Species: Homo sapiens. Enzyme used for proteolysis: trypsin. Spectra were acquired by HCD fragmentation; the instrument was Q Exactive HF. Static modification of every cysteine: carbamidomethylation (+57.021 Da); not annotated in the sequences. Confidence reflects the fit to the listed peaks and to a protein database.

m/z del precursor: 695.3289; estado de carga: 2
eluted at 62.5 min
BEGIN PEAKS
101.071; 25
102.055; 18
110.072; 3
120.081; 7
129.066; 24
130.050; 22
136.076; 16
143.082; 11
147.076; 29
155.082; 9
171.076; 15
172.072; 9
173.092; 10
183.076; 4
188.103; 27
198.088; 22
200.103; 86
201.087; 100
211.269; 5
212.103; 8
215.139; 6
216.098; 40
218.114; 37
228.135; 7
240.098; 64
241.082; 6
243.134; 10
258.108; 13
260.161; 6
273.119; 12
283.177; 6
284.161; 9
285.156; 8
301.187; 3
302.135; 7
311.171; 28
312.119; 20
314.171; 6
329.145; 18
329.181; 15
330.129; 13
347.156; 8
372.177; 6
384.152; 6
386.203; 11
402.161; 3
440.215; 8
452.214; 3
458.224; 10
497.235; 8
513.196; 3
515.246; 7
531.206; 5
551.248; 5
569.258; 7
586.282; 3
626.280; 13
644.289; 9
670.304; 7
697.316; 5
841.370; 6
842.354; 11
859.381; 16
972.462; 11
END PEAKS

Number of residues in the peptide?
A total of 13 residues.

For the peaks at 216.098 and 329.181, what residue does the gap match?
It works out to 113.083, which fits leucine or isoleucine (L/I) (residue mass 113.084).

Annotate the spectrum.
Q immonium at 101.07; E immonium at 102.06; internal GN at 172.07; a2 at 188.10; b2-H2O at 198.09; y2-H2O at 200.10; y2-NH3 at 201.09; internal TI at 215.14; b2 at 216.10; y2 at 218.11; internal NL at 228.14; internal EQ-H2O at 240.10; internal IE at 243.13; internal EQ at 258.11; internal TGN at 273.12; internal GNL at 285.16; a3 at 301.19; b3-H2O at 311.17; internal LAE at 314.17; y3-H2O at 329.15; b3 at 329.18; y3-NH3 at 330.13; y3 at 347.16; internal IEE at 372.18; internal TGNL at 386.20; internal ETGN at 402.16; b4-H2O at 440.22; b4 at 458.22; b5-H2O at 569.26; b6-H2O at 670.30; b8-H2O at 841.37; b8-NH3 at 842.35; b8 at 859.38; b9 at 972.46

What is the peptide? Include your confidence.
NTIEETGNLAEQA, probability 99%

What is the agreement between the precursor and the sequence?
Error in ppm: +0.9 (calculated m/z 695.3283).

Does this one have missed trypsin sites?
No site was missed.